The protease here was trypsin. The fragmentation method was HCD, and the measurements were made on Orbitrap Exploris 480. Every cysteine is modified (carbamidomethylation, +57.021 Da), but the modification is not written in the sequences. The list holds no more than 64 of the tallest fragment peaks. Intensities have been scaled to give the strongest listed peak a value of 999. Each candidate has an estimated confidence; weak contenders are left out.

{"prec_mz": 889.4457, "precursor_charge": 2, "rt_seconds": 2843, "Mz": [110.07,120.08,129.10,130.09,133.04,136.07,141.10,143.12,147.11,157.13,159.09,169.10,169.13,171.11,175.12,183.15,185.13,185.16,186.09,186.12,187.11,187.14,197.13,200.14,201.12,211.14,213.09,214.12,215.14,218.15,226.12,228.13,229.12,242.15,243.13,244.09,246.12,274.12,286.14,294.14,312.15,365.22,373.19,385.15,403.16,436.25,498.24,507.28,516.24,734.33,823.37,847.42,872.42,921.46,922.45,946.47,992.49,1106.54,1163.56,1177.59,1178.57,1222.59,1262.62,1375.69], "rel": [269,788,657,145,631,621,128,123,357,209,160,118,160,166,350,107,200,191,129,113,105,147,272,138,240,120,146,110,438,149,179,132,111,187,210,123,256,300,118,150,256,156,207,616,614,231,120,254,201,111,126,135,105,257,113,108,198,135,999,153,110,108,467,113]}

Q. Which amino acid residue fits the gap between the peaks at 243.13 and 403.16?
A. Gap: 160.03 | Match: cysteine (C) with carbamidomethylation | Residue mass: 160.03

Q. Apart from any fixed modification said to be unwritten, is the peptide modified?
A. No, none.

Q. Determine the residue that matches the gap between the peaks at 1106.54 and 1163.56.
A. The residue mass of glycine (G) is 57.02, which matches the gap of 57.02.

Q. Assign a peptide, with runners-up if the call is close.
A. EICLVGNAGDEIAAFAK
ID confidence: 99%

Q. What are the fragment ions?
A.
ion	m/z
immonium F	120.08
y1-H2O+	129.10
y1-NH3+	130.09
immonium C(cam)	133.04
y1+	147.11
int. IA-CO	157.13
int. IA	185.13
int. NA	186.09
y2-H2O+	200.14
y2-NH3+	201.12
a2+	215.14
y2+	218.15
b2+	243.13
int. AGD	244.09
int. IC-CO	246.12
int. IC	274.12
y3+	365.22
int. CLV	373.19
b3-H2O+	385.15
b3+	403.16
y4+	436.25
b4-H2O+	498.24
y5+	507.28
b4+	516.24
y8-NH3+	847.42
y9+	921.46
y10+	992.49
y11+	1106.54
y12+	1163.56
y13+	1262.62

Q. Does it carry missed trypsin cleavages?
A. Count: 0.

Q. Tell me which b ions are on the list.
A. b2, b3 and b4.

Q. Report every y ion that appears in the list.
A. y1, y2, y3, y4, y5, y9, y10, y11, y12 and y13.